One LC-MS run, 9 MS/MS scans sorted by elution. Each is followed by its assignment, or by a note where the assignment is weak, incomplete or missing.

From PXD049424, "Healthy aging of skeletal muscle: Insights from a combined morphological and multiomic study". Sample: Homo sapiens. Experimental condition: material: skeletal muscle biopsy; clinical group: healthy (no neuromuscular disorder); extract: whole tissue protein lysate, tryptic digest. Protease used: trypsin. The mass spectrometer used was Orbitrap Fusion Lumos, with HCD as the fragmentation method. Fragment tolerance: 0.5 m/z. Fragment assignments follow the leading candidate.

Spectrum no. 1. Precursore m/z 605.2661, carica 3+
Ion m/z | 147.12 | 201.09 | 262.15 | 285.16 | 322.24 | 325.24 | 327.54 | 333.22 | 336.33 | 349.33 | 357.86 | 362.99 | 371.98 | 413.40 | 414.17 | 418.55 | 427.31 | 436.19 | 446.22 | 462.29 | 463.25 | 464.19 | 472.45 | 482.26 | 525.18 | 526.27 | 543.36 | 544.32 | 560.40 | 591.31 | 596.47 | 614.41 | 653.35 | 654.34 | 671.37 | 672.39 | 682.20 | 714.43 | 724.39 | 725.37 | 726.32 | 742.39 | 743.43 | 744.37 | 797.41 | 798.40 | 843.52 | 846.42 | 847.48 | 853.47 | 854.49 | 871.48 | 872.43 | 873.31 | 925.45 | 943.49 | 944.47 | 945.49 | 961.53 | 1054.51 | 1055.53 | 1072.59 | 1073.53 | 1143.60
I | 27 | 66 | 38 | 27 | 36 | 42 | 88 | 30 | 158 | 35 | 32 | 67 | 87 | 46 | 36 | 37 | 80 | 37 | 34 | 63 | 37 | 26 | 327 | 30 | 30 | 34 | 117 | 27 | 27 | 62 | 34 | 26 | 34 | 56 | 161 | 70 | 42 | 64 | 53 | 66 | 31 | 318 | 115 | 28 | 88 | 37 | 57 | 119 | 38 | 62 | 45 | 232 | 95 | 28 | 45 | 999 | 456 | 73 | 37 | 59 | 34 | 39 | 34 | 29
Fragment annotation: [(147.12, "y1 +K"), (262.15, "y2 +D"), (333.22, "y3 +A"), (462.29, "y4 +E"), (591.31, "y5 +E"), (846.42, "y8 +D(-18.01)GT"), (943.49, "y9 +P"), (472.45, "y9^2"), (1072.59, "y10 +E"), (1143.60, "y11 +A"), (285.16, "b2 +QR"), (543.36, "b4 +EE"), (671.37, "b5 +Q"), (336.33, "b5^2"), (742.39, "b6 +A"), (371.98, "b6^2"), (871.48, "b7 +E"), (925.45, "y9-18"), (1054.51, "y10-18"), (526.27, "b4-17"), (653.35, "b5-18"), (654.34, "b5-17"), (724.39, "b6-18"), (725.37, "b6-17"), (853.47, "b7-18"), (427.31, "b7-18^2"), (714.43, "a6"), (544.32, "b4+i"), (672.39, "b5+i"), (726.32, "b6-17+i"), (743.43, "b6+i"), (847.48, "y8+i"), (872.43, "b7+i"), (944.47, "y9+i"), (1055.53, "y10-18+i")]
Proposed peptide: QREEQAEPD(-18.01)GTEEADK (confidence 0.45); QREEQAEPDGT(-18.01)EEADK (confidence 0.40)
Same sequence; the site is what is uncertain.

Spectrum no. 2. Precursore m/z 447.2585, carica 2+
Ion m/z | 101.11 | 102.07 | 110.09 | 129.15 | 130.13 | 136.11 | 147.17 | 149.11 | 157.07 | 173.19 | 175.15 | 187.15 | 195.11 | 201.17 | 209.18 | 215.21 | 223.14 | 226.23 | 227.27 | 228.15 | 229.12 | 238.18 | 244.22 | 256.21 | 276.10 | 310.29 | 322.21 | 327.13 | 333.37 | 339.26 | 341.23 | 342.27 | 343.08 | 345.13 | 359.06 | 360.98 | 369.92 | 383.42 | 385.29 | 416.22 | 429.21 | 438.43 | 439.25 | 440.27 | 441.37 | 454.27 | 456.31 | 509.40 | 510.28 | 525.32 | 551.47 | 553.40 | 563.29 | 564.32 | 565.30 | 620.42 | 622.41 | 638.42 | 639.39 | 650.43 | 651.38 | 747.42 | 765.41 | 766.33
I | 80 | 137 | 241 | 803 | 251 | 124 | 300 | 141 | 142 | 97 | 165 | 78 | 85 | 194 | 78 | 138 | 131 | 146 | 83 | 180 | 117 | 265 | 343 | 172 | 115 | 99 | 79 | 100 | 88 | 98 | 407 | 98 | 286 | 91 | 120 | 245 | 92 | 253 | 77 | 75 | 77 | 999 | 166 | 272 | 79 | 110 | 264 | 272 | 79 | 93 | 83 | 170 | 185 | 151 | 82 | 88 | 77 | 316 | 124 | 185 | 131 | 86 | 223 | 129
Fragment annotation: [(147.17, "y1 +K"), (244.22, "y2 +P"), (341.23, "y3 +P"), (509.40, "y5 +AP"), (638.42, "y6 +E"), (157.07, "b1 +(+27.99)-K"), (256.21, "b2 +V"), (385.29, "b3 +E"), (456.31, "b4 +A"), (553.40, "b5 +P"), (650.43, "b6 +P"), (747.42, "b7 +P"), (226.23, "y2-18"), (620.42, "y6-18"), (238.18, "b2-18"), (129.15, "a1"), (228.15, "a2"), (622.41, "a6"), (510.28, "y5+i"), (639.39, "y6+i")]
Proposed peptide: (+27.99)-KVEAPPPK (confidence 0.50)

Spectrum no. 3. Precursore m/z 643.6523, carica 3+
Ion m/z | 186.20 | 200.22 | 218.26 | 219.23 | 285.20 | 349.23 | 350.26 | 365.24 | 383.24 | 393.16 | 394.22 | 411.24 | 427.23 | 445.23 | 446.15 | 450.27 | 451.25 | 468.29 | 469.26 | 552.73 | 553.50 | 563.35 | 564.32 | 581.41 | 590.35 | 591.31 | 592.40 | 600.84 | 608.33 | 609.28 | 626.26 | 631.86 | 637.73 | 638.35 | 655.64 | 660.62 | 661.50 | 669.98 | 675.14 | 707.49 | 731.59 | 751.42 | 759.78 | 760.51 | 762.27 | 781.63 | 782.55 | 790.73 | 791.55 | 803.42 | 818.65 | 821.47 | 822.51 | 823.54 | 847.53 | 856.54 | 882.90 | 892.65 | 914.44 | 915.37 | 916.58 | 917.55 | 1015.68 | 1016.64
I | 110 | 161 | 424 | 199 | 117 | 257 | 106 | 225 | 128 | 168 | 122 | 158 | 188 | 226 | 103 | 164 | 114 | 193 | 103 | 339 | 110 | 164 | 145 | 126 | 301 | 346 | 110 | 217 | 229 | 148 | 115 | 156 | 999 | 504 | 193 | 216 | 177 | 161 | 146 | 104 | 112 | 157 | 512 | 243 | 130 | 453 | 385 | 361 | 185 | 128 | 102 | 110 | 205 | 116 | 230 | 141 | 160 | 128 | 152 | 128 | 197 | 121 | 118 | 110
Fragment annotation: nothing assigned
Proposed peptide: not identified

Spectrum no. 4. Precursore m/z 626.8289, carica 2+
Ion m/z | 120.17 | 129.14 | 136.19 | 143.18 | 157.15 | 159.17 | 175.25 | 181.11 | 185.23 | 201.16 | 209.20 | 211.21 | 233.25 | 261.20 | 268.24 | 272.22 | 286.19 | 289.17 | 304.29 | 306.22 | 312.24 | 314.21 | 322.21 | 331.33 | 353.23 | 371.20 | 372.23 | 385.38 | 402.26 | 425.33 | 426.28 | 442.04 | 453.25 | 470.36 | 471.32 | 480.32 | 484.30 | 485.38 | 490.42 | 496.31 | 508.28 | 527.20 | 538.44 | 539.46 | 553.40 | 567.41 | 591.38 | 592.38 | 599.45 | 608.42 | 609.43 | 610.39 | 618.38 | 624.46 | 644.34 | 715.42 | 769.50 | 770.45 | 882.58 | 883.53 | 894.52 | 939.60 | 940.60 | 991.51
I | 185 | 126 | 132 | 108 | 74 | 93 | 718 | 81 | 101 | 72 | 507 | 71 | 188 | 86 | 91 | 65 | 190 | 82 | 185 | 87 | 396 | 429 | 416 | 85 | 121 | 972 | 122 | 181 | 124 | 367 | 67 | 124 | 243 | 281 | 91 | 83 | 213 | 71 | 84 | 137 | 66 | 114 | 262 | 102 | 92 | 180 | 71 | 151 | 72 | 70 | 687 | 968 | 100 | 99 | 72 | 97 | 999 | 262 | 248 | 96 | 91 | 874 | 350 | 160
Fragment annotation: [(175.25, "y1 +R"), (312.24, "y2 +H"), (425.33, "y3 +I"), (538.44, "y4 +L"), (609.43, "y5 +A"), (769.50, "y6 +C(+57.02)"), (385.38, "y6^2"), (882.58, "y7 +L"), (442.04, "y7^2"), (939.60, "y8 +G"), (470.36, "y8^2"), (201.16, "b2 +(+27.99)-DG"), (314.21, "b3 +L"), (371.20, "b4 +G"), (484.30, "b5 +L"), (644.34, "b6 +C(+57.02)"), (715.42, "b7 +A"), (157.15, "y1-18"), (591.38, "y5-18"), (592.38, "y5-17"), (353.23, "b4-18"), (286.19, "a3"), (372.23, "b4+i"), (426.28, "y3+i"), (485.38, "b5+i"), (539.46, "y4+i"), (770.45, "y6+i"), (883.53, "y7+i"), (940.60, "y8+i")]
Proposed peptide: (+27.99)-DGLGLC(+57.02)ALIHR (confidence 0.90)

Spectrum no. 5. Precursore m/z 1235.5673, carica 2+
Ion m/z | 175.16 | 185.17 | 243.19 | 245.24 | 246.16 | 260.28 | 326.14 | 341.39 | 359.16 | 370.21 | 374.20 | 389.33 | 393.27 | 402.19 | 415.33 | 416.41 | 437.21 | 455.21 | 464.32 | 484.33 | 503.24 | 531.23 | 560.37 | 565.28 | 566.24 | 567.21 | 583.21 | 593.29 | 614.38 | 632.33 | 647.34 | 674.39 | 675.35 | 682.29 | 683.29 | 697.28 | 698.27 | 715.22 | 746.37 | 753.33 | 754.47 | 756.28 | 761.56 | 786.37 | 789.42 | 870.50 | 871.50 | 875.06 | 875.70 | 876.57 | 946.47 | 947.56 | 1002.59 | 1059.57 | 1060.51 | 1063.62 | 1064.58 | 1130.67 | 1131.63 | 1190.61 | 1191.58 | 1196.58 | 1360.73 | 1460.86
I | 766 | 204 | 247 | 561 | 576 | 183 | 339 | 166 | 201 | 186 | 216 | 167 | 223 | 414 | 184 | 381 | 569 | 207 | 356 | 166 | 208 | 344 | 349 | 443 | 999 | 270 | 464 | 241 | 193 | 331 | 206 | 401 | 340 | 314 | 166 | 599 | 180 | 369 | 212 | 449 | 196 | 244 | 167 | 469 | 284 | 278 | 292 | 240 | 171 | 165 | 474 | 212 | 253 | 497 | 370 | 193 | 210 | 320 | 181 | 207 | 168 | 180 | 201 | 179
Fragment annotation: [(175.16, "y1 +R"), (326.14, "y2 +C(+47.98)"), (455.21, "y3 +E"), (583.21, "y4 +Q"), (682.29, "y5 +V"), (753.33, "y6 +A"), (260.28, "b2 +KM"), (674.39, "b6"), (1002.59, "b9 +SQL"), (1130.67, "b10 +Q"), (1360.73, "b12 +TE"), (437.21, "y3-18"), (243.19, "b2-17"), (871.50, "b8-18"), (566.24, "y4-17 or b10^2"), (683.29, "y5+i"), (754.47, "y6+i"), (1131.63, "b10+i")]
Proposed peptide: KMDADLSQLQTEVEEAVQEC(+47.98)R (confidence 0.90)

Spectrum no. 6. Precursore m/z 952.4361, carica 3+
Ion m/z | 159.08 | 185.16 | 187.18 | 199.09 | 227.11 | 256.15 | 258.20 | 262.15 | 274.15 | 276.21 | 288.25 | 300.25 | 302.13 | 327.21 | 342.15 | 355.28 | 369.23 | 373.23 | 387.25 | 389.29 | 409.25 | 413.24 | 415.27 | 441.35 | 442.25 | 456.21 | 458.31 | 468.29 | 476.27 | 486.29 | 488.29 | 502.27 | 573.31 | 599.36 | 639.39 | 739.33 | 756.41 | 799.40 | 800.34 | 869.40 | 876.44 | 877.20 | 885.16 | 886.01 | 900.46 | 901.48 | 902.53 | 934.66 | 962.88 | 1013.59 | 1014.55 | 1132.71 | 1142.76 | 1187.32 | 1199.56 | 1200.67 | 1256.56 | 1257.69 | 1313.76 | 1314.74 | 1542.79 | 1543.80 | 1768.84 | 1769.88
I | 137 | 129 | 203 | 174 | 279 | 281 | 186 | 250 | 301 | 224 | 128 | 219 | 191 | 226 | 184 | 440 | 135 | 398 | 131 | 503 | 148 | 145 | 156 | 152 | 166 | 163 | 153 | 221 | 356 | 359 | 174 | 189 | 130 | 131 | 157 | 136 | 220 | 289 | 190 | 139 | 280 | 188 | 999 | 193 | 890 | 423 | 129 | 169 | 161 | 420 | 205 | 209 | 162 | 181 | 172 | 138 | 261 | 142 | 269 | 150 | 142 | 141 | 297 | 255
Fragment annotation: [(276.21, "y2 +EK"), (389.29, "y3 +I"), (476.27, "y4 +S"), (639.39, "y5 +Y"), (799.40, "y6 +C(+57.02)"), (900.46, "y7 +T"), (1013.59, "y8 +I"), (1199.56, "y10 +GE"), (1256.56, "y11 +G"), (1313.76, "y12 +G"), (885.16, "y16^2"), (187.18, "b2 +AD"), (274.15, "b3 +S"), (373.23, "b4 +V"), (486.29, "b5 +I"), (599.36, "b6 +L"), (300.25, "b6^2"), (1542.79, "b14"), (258.20, "y2-18"), (876.44, "y16-18^2"), (256.15, "b3-18"), (355.28, "b4-18"), (468.29, "b5-18"), (458.31, "y4-18 or a5"), (800.34, "y6+i"), (901.48, "y7+i"), (1014.55, "y8+i"), (1200.67, "y10+i"), (1257.69, "y11+i"), (1314.74, "y12+i")]
Proposed peptide: ADSVILSWDVPEDN(+0.98)GGGEITC(+57.02)YSIEK (confidence 0.75)

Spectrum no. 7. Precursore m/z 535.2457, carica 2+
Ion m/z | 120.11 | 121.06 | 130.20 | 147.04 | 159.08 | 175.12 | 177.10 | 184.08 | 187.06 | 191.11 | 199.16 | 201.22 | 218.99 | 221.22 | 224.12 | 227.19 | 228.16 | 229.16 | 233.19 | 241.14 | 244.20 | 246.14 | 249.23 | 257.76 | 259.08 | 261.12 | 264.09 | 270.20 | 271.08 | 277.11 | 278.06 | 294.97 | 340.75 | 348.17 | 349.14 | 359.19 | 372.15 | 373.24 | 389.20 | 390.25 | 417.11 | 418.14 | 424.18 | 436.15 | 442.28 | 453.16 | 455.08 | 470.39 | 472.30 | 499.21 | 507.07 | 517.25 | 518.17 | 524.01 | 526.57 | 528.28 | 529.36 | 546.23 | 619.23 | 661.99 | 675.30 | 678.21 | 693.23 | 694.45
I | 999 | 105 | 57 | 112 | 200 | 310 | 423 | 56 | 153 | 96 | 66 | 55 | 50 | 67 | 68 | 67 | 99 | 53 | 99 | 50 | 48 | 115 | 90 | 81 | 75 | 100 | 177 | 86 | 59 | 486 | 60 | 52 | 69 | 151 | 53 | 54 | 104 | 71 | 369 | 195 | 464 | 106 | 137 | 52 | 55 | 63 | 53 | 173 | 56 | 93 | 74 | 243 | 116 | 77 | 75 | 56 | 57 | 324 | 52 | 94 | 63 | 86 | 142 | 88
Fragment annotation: [(177.10, "y2 +SA"), (264.09, "y3 +S"), (546.23, "b5"), (693.23, "b6 +F"), (159.08, "y2-18"), (246.14, "y3-18"), (359.19, "y4-18"), (199.16, "b2-18"), (270.20, "b3-18"), (417.11, "b4-18"), (528.28, "b5-18"), (675.30, "b6-18"), (120.11, "imm(F)"), (418.14, "b4-18+i")]
Proposed peptide: ESAFE(-18.01)FLSSA (confidence 0.70); ES(-18.01)AFEFLSSA (confidence 0.10); E(-18.01)SAFEFLSSA (confidence 0.05)
Same sequence; the site is what is uncertain.

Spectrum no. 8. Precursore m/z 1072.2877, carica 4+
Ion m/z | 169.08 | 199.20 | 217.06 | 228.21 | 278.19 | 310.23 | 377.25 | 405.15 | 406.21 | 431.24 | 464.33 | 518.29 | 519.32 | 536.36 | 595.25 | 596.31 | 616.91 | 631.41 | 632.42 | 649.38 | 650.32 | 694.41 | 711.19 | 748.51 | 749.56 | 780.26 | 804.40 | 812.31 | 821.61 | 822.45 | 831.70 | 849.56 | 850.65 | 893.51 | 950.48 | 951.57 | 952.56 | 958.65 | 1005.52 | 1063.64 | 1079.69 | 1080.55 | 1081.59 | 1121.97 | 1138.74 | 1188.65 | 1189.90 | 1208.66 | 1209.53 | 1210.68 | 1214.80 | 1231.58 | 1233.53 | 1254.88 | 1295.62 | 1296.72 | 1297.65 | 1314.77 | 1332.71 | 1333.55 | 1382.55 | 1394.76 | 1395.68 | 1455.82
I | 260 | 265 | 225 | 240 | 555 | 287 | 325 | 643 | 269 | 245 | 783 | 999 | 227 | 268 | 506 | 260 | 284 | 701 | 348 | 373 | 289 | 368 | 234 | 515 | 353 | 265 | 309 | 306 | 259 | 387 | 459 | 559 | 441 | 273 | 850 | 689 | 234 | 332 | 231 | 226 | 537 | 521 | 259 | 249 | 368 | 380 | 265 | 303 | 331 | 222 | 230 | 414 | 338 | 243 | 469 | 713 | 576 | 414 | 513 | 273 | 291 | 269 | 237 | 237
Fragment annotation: [(278.19, "y2 +MK"), (464.33, "y3 +W"), (595.25, "y4 +M"), (694.41, "y5 +V"), (822.45, "y6 +Q"), (893.51, "y7 +A"), (950.48, "y8 +G"), (1079.69, "y9 +E"), (1208.66, "y10 +E"), (1295.62, "y11 +S"), (1394.76, "y12 +V"), (1314.77, "y23^2"), (536.36, "b5"), (649.38, "b6 +I"), (748.51, "b7 +V"), (849.56, "b8 +T"), (1188.65, "b11 +PLE"), (1231.58, "b22^2"), (1332.71, "b24^2 +MA"), (1382.55, "b25^2 +V"), (804.40, "y6-18"), (631.41, "b6-18"), (199.20, "a2"), (596.31, "y4+i"), (632.42, "b6-18+i"), (1395.68, "y12+i")]
Proposed peptide: EPPVLIVTPLEDQQVFVGDR(+0.98)VEMAVEVSEEGAQVMWMK (confidence 0.80); EPPVLIVTPLEDQQVFVGDRVEMAVEVSEEGAQVMWMK picked at isotope +1 (confidence 0.05)
Either deamidation, or the instrument picked a heavier isotope.

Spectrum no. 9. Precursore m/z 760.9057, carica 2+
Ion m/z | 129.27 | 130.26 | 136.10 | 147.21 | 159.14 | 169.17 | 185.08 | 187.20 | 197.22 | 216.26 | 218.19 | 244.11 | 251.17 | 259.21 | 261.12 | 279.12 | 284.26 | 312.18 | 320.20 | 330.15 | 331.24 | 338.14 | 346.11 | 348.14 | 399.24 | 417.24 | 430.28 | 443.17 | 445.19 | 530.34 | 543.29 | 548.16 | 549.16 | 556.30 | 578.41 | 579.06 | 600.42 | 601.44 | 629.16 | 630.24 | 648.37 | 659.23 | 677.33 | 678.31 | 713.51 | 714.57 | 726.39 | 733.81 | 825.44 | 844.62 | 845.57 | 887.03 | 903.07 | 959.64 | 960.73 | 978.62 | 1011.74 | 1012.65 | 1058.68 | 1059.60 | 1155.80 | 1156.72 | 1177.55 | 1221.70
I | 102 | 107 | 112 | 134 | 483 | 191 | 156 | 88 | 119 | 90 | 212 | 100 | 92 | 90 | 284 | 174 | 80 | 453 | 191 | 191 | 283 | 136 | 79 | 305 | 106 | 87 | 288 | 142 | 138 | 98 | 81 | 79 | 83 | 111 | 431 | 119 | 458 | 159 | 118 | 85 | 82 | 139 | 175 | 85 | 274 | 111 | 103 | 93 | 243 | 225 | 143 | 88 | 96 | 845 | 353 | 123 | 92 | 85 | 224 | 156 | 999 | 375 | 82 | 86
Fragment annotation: [(147.21, "y1 +K"), (218.19, "y2 +A"), (331.24, "y3 +L"), (430.28, "y4 +V"), (543.29, "y5 +I"), (600.42, "y6 +G"), (713.51, "y7 +L"), (844.62, "y8 +M"), (959.64, "y9 +D"), (1058.68, "y10 +V"), (1155.80, "y11 +P"), (578.41, "y11^2"), (279.12, "b2 +(+27.99)-YS"), (677.33, "b6"), (261.12, "b2-18"), (348.14, "b3-18"), (445.19, "b4-18"), (659.23, "b6-18"), (251.17, "a2"), (338.14, "a3"), (136.10, "imm(Y)"), (601.44, "y6+i"), (678.31, "b6+i"), (714.57, "y7+i"), (845.57, "y8+i"), (960.73, "y9+i"), (1059.60, "y10+i"), (1156.72, "y11+i")]
Proposed peptide: (+27.99)-YSSPVDMLGIVLAK (confidence 0.75); YS(+27.99)SPVDMLGIVLAK (confidence 0.10)
Same sequence; the site is what is uncertain.